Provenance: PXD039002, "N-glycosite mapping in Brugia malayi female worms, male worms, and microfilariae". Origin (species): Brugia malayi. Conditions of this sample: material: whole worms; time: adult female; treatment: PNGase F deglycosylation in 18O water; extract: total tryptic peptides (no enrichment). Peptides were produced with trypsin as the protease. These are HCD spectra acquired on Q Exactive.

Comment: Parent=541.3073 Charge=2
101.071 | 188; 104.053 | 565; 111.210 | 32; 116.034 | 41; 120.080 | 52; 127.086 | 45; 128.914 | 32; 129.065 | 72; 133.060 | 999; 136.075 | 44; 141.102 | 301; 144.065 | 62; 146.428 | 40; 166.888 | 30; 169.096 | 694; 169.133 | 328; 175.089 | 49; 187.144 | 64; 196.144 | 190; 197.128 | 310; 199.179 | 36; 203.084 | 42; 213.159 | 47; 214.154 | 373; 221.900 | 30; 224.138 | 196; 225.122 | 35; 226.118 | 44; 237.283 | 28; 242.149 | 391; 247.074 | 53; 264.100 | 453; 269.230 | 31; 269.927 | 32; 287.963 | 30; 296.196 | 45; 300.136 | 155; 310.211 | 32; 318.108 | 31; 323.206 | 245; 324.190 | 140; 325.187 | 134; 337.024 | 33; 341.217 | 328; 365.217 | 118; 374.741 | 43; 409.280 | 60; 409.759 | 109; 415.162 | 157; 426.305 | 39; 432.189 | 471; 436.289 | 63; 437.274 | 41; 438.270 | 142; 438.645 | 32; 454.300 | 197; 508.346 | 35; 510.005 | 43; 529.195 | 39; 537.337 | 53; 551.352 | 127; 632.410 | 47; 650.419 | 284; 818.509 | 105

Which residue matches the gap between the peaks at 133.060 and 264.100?
Between the peaks lies a gap of 131.040, matching methionine (M), for which the residue mass is 131.040.

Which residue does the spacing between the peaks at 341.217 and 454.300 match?
It works out to 113.083, which fits leucine or isoleucine (L/I) (residue mass 113.084).

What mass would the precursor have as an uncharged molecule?
In daltons, 1080.600, from (m/z − 1.00728) × 2.

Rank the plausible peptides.
QIVLPVPAMN, probability 99%

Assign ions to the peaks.
mz,ion
133.060,y1
169.096,internal-PA
104.053,immonium M
432.189,y4
264.100,y2
242.149,b2
214.154,a2
341.217,b3
169.133,internal-PV-CO
197.128,internal-PV
141.102,internal-PA-CO
650.419,b6
323.206,b3-H2O
454.300,b4
224.138,b2-H2O
101.071,a1
415.162,y4-NH3
300.136,internal-PAM
324.190,b3-NH3
551.352,b5
365.217,internal-PVPA
818.509,b8
436.289,b4-H2O
409.280,internal-VLPV
247.074,y2-NH3
175.089,internal-AM-CO
632.410,b6-H2O
213.159,internal-IV
203.084,internal-AM
116.034,y1-NH3
437.274,b4-NH3
426.305,a4
225.122,b2-NH3
310.211,internal-VLP
318.108,y3-NH3

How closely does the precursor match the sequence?
The theoretical value, m/z 541.3074, yields a relative error of -0.1 ppm.